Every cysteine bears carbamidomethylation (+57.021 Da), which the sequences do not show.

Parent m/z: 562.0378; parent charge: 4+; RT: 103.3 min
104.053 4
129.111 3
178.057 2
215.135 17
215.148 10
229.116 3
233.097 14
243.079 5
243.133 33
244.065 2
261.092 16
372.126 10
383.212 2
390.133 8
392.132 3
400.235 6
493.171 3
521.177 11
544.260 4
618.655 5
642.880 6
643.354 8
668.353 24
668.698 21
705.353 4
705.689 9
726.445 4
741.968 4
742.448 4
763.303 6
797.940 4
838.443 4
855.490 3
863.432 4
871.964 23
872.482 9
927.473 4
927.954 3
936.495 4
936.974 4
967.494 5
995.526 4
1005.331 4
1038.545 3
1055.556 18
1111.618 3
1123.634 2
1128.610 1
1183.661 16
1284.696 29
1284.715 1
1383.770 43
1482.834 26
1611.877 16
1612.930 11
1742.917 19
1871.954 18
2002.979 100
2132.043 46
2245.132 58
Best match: IEMEMEVVTKAEEAVRPAGR [very strong]
Mods: none; Formula: C94H161N27O32S2; Explained intensity: 79%; Bonds covered: 13 of 19; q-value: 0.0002; Precursor neutral mass: 2244.122 Da
Explained peaks:
m/z 400.24: y4
m/z 726.45: y7
m/z 855.49: y8
m/z 1055.56: y10
m/z 1183.66: y11
m/z 1284.70: y12
m/z 1383.77: y13
m/z 1482.83: y14
m/z 1611.88: y15
m/z 1742.92: y16
m/z 871.96: y16++
m/z 1871.95: y17
m/z 936.50: y17++
m/z 2002.98: y18
m/z 668.35: y18+++
m/z 2132.04: y19
m/z 243.13: b2
m/z 763.30: b6
m/z 838.44: y8-NH3
m/z 967.49: y9-NH3
m/z 1038.55: y10-NH3
m/z 797.94: y15-NH3++
m/z 927.47: y17-H2O++
m/z 927.95: y17-NH3++
m/z 215.14: a2
m/z 2245.13: precursor
m/z 229.12: internal EV
m/z 233.10: internal EM-CO
m/z 243.08: internal EM-H2O
m/z 261.09: internal EM
m/z 390.13: internal EME
m/z 392.13: internal MEM
m/z 104.05: Imm-M

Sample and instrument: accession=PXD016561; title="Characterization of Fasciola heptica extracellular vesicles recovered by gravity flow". The sample was sourced from Fasciola hepatica. Recorded for this sample: material: extracellular vesicles from excretory-secretory products; time: adult stage, 5 h culture; extract: gravity flow dialysis isolation. The enzyme used for digestion was trypsin.